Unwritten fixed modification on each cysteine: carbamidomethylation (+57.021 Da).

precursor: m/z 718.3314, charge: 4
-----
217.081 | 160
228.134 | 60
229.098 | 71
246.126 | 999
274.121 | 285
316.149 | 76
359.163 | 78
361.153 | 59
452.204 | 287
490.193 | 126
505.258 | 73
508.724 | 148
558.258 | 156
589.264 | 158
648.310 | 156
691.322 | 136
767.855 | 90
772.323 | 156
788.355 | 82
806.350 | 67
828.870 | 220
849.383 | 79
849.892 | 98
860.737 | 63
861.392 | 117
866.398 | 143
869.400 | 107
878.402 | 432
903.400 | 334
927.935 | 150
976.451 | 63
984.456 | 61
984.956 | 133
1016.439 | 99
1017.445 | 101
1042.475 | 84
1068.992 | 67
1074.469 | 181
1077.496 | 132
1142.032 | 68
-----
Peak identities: no ion series assigned
Assignment: no reliable match
Precursor neutral mass: 2869.296 Da

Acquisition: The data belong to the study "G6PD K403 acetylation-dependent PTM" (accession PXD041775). Organism(s): Homo sapiens. Protease: trypsin. Run on Q Exactive, fragmented with HCD.